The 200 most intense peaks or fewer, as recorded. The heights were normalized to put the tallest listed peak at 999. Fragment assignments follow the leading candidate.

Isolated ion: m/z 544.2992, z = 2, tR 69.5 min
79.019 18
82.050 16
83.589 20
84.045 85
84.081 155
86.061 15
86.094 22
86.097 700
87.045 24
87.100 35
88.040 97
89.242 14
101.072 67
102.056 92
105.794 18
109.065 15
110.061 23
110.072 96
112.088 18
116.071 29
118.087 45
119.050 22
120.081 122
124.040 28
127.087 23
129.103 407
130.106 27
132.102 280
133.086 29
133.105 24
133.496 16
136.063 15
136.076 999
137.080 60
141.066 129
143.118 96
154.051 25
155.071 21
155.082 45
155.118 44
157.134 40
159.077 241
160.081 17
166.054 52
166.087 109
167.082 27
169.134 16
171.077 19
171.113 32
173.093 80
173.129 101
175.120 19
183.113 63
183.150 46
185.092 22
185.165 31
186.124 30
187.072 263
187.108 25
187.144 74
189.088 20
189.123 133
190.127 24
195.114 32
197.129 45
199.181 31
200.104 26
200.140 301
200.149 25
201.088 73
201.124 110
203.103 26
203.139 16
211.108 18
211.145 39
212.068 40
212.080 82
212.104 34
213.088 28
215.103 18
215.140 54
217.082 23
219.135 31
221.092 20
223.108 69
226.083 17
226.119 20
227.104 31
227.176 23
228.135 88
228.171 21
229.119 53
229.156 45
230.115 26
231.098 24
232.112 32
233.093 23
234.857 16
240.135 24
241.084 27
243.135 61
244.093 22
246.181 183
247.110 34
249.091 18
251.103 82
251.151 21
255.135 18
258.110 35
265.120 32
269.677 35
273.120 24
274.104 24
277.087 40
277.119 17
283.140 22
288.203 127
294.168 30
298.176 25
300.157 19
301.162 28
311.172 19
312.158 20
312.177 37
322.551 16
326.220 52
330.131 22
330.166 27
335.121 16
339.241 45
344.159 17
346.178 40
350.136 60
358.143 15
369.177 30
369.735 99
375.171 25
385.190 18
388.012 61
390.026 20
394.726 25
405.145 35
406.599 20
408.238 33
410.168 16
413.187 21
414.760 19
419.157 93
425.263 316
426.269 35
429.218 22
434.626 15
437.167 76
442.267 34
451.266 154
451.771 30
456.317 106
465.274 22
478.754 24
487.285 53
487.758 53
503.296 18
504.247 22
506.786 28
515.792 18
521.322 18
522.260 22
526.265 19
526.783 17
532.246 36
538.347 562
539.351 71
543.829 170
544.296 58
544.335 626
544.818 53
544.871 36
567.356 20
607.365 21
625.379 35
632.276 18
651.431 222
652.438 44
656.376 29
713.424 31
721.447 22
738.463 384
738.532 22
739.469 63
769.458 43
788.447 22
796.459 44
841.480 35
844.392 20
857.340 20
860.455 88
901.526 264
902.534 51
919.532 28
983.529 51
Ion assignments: y1 +L (132.102); y2 +R (288.203); y3 +H (425.263); y4 +L (538.347); y4^2+ (269.677); y5 +I (651.431); y5^2+ (326.220); y6 +S (738.463); y6^2+ (369.735); y7 +Y (901.526); y7^2+ (451.266); y8^2+ +E (515.792); b2 +GE (187.072); b3 +Y (350.136); b4 +S (437.167); b8^2+ (478.754); y3-17 (408.238); y4-17 (521.322); y7-18^2+ (442.267); y8-18^2+ (506.786); b4-18 (419.157); b5-18 (532.246); a2 (159.077); precursor^2+ (544.296); int SI-28 (173.129); int SI-18 (183.113); int IL-28 (199.181); int SI (201.124); int YS-28 (223.108); int IL (227.176); int YS-18 (233.093); int YS (251.103); int LH (251.151); int HR (294.168); imm. E-18 (84.045); imm. L/I (86.097); imm. E (102.056); imm. H (110.072); imm. R-17 (112.088); imm. Y (136.076); imm. L/I 13C (87.100); y1 13C (133.105); imm. Y 13C (137.080); a2 13C (160.081); y3 13C (426.269); y7^2+ 13C (451.771); y4 13C (539.351); y5 13C (652.438); y6 13C (739.469); y7 13C (902.534)
Putative IDs:
1. GEYSILHRL - secure, 99%
Modifications: none; Molecular formula: C49H78N14O14; Monoisotopic mass: 1086.5822 Da; Precursor error: +1.5 ppm; Intensity explained: 49%; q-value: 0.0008; Protein: Phospholipase D2 (PLD2, O14939); Location: 713-721; Organism: Homo sapiens; Order not fixed by the main ion series: none

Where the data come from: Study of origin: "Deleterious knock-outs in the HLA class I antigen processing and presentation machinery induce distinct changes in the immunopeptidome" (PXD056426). Species: Homo sapiens. Conditions of this sample: strain: HAP1; material: cultured cells; extract: HLA class I immunopeptides (W6/32 immunoprecipitation). Digestion enzyme: none used. MS/MS on Q Exactive HF, fragmentation by HCD.